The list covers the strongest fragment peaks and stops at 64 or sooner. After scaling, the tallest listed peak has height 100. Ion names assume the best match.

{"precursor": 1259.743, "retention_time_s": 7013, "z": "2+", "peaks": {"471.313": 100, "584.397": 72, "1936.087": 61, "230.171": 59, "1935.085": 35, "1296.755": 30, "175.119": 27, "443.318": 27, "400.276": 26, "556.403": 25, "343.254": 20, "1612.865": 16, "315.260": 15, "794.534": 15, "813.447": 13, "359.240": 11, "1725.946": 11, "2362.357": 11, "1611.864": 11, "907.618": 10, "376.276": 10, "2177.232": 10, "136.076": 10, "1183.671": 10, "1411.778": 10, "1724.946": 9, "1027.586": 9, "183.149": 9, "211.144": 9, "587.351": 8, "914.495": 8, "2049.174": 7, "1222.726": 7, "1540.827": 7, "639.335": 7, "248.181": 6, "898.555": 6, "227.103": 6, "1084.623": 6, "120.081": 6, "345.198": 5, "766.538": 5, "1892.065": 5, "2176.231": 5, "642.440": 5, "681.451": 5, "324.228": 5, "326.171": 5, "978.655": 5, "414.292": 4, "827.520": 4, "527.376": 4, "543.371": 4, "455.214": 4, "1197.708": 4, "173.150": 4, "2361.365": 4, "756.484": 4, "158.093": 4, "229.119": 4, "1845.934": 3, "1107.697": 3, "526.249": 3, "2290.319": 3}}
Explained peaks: y1 +R (175.12) | y3 +AL (359.24) | y5 +VE (587.35) | y7 +PE (813.45) | y8 +T (914.50) | y9 +I (1027.59) | y11 +GV (1183.67) | y12 +L (1296.76) | y13 +D (1411.78) | y14 +E (1540.83) | y15 +A (1611.86) | y16 +L (1724.95) | y18 +PI (1935.09) | y21 +GAL (2176.23) | b1 +(+229.16)-L (343.25) | b2 +G (400.28) | b3 +A (471.31) | b4 +L (584.40) | b5 +P (681.45) | b6 +I (794.53) | b7 +L (907.62) | b8 +A (978.66) | b9 +E (1107.70) | b10 +D (1222.73) | y1-NH3 (158.09) | a1 (315.26) | a3 (443.32) | a4 (556.40) | a6 (766.54) | LP-CO internal (183.15) | LP internal (211.14) | PE internal (227.10) | DL internal (229.12) | LPI internal (324.23) | PEV internal (326.17) | PEVE internal (455.21) | PEVEA internal (526.25) | PILAED internal (639.34) | tag ion (230.17) | y15 13C (1612.87) | y16 13C (1725.95) | y18 13C (1936.09) | y21 13C (2177.23)
Peptide candidates: {"(+229.16)-LGALPILAEDLGVITPEVEALR": "99%"}
Modified residues: a TMT 6/10/11-plex tag on the N-terminus | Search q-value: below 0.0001 | Protein match: 4-alpha-glucanotransferase (Synpcc7942_1019, Q31PH0) | Protein positions: 336-357 | Stretches of unproven order: G12-V13, P16-E17, V18-E19, A20-L21

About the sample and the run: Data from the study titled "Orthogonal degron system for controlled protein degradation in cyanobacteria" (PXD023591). The analysed material came from Synechococcus elongatus PCC 7942 = FACHB-805. Conditions of this sample: strain: PCC 7942; method: TMT labelling, nanoLC-MS/MS Q Exactive HF-X, HCD DDA; mixed conditions: uninduced, 2 h induced, 4 h induced degron system (3 replicates each). Digestion: trypsin.